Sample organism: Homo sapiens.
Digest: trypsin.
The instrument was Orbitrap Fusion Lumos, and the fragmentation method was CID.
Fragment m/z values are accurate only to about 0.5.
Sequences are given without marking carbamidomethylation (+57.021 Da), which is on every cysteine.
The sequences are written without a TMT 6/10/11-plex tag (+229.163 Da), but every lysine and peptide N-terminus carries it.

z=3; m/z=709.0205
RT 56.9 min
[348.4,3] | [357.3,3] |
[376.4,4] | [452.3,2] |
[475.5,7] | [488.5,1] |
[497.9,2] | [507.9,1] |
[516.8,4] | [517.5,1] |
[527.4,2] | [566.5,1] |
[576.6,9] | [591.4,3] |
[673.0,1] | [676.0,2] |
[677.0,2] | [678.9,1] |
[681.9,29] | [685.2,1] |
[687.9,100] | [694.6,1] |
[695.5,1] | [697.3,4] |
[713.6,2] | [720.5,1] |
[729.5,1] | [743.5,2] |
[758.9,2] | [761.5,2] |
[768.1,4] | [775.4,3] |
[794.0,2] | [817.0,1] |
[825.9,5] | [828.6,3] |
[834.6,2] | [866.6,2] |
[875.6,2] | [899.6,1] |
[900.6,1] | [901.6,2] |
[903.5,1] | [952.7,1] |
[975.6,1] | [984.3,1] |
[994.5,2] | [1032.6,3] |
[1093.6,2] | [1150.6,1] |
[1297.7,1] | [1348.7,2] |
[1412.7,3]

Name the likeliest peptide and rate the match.
M[Oxidation]VDENCVGFDHTVK
ID confidence: 99%

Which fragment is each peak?
y1+ (376.4), y2+ (475.5), y3+ (576.6), y4++ (357.3), y5+ (828.6), y7+ (1032.6), y7++ (516.8), y11++ (768.1), b3+ (591.4), b7+ (1093.6), b8+ (1150.6), b10+ (1412.7), b11++ (775.4), b12++ (825.9)

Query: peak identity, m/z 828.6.
The peak at m/z 828.6 is the ion y5+, which here means the last 5 residues (DHTVK), charge 1+.